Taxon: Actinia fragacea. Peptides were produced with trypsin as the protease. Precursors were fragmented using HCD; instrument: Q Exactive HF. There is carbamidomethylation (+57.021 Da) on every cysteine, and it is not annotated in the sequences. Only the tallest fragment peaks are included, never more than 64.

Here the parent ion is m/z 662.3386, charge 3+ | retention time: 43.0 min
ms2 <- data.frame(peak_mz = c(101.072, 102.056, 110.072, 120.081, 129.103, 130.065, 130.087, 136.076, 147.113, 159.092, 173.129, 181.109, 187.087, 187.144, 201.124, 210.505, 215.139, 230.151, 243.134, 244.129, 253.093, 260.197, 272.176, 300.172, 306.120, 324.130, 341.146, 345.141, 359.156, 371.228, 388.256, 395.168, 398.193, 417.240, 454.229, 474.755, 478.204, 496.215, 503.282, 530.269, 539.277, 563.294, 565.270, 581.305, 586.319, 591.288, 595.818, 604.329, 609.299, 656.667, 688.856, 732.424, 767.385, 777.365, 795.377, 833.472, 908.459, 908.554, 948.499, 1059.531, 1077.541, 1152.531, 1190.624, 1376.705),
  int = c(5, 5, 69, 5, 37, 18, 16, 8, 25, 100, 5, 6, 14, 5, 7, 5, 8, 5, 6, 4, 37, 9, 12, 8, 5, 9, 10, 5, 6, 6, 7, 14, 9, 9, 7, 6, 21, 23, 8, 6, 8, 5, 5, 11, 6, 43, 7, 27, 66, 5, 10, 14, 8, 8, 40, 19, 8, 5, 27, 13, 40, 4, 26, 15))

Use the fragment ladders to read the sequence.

In neutral form, the 3+ precursor at m/z 662.3386 has a mass of 1983.994 Da.

Start at 19.018 (water plus a proton) and follow the y series from the C-terminus:
y1 147.113: +128.095 = K
y2 260.197: +113.084 = L/I
y3 388.256: +128.059 = Q
y4 503.282: +115.026 = D
y5 604.329: +101.047 = T
y6 732.424: +128.095 = K
y7 833.472: +101.048 = T
y8 948.499: +115.027 = D
y9 1077.541: +129.042 = E
y10 1190.624: +113.083 = L/I
y11 1376.705: +186.081 = W
Gap between the last y ion and the whole peptide (MH+): 608.30 = an unread stretch

b series, N-terminal residue first, counted from a proton (1.007):
b2 253.093: +252.086 = a gap that could be D + H
b3 324.130: +71.037 = A
b4 395.168: +71.038 = A
b5 496.215: +101.047 = T
b6 609.299: +113.084 = L/I
b7 795.377: +186.078 = W
b8 908.459: +113.082 = L/I
b10 1152.531: +244.072 = a gap that could be D + E, or M(+15.99) + P

What the steps support is [252.086]AATLWLEDTKTDQLK; they leave the rest open. Each L may be isoleucine.

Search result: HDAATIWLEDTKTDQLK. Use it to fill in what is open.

252.086: HD, 252.086 by calculation
Calculated mass 1983.990 Da; observed 1983.994 Da.

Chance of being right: 0.99
Fragment assignments:
- y1, 147.113
- y2, 260.197
- y3, 388.256
- y4, 503.282
- y5, 604.329
- y6, 732.424
- y7, 833.472
- y7 2+, 417.240
- y8, 948.499
- y8 2+, 474.755
- y9, 1077.541
- y9 2+, 539.277
- y10, 1190.624
- y10 2+, 595.818
- y11, 1376.705
- y11 2+, 688.856
- b2, 253.093
- b3, 324.130
- b4, 395.168
- b5, 496.215
- b6, 609.299
- b7, 795.377
- b7 2+, 398.193
- b8, 908.459
- b10, 1152.531
- y1-H2O, 129.103
- y1-NH3, 130.087
- y3-NH3, 371.228
- y5-H2O, 586.319
- y9-H2O, 1059.531
- y9-H2O 2+, 530.269
- b3-H2O, 306.120
- b5-H2O, 478.204
- b6-H2O, 591.288
- b7-H2O, 777.365
- a6, 581.305
- a7, 767.385
- precursor-NH3 3+, 656.667
- internal TI-CO, 187.144
- internal TI, 215.139
- internal TK, 230.151
- internal LE, 243.134
- internal AAT, 244.129
- internal IW-CO, 272.176
- internal IW, 300.172
- internal TDQ, 345.141
- internal DAAT, 359.156
- immonium Q, 101.072
- immonium E, 102.056
- immonium H, 110.072
- immonium W, 159.092